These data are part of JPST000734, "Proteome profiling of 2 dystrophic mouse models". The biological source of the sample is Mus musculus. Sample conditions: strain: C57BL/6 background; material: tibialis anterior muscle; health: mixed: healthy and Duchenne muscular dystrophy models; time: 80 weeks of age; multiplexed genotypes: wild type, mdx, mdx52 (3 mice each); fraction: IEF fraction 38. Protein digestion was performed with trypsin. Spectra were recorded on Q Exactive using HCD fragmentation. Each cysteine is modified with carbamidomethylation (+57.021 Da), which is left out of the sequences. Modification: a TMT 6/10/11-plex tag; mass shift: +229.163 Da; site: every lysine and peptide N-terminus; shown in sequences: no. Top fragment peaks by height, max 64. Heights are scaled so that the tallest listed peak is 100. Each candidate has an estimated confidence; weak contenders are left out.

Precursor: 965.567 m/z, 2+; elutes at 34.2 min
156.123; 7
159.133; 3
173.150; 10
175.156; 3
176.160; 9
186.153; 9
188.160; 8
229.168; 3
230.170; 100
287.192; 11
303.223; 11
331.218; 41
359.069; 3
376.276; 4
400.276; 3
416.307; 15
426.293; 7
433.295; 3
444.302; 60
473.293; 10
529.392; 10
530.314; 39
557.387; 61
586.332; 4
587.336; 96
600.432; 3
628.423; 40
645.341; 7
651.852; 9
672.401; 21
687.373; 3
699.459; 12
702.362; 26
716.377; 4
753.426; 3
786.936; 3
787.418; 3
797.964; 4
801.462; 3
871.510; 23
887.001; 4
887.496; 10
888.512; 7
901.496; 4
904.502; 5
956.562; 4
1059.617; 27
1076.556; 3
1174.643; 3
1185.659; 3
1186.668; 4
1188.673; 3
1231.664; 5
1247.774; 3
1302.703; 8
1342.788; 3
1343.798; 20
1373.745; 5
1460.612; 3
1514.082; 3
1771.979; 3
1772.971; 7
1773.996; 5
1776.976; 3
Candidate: TLLAAGDKDGD[-18.0106]GK 85%
Molecular formula: C76[13C]12H147N18[15N]3O26; Theoretical neutral mass: 1929.1140 Da; Intensity explained: 80%; Bonds covered: 12 of 12; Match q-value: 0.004; Observed mass: 1929.119 Da
Annotated peaks:
156.123; 7 [unassigned]
159.133; 3 [unassigned]
173.150; 10 [unassigned]
175.156; 3 [unassigned]
176.160; 9 [unassigned]
186.153; 9 [unassigned]
188.160; 8 [unassigned]
229.168; 3 [unassigned]
230.170; 100 [cleaved tag]
287.192; 11 [unassigned]
303.223; 11 [a1]
331.218; 41 [b1]
359.069; 3 [unassigned]
376.276; 4 [y1]
400.276; 3 [unassigned]
416.307; 15 [a2]
426.293; 7 [b2-H2O]
433.295; 3 [y2]
444.302; 60 [b2]
473.293; 10 [internal DK]
529.392; 10 [a3]
530.314; 39 [y3]
557.387; 61 [b3]
586.332; 4 [unassigned]
587.336; 96 [y4]
600.432; 3 [a4]
628.423; 40 [b4]
645.341; 7 [internal GDKD]
651.852; 9 [y9(2+)]
672.401; 21 [b9(2+)]
687.373; 3 [y10(2+)]
699.459; 12 [b5]
702.362; 26 [y5]
716.377; 4 [unassigned]
753.426; 3 [unassigned]
786.936; 3 [unassigned]
787.418; 3 [unassigned]
797.964; 4 [unassigned]
801.462; 3 [unassigned]
871.510; 23 [b7]
887.001; 4 [unassigned]
887.496; 10 [unassigned]
888.512; 7 [unassigned]
901.496; 4 [unassigned]
904.502; 5 [unassigned]
956.562; 4 [p-H2O(2+)]
1059.617; 27 [y6]
1076.556; 3 [unassigned]
1174.643; 3 [y7]
1185.659; 3 [unassigned]
1186.668; 4 [unassigned]
1188.673; 3 [unassigned]
1231.664; 5 [y8]
1247.774; 3 [unassigned]
1302.703; 8 [y9]
1342.788; 3 [unassigned]
1343.798; 20 [b9]
1373.745; 5 [y10]
1460.612; 3 [unassigned]
1514.082; 3 [unassigned]
1771.979; 3 [unassigned]
1772.971; 7 [unassigned]
1773.996; 5 [unassigned]
1776.976; 3 [unassigned]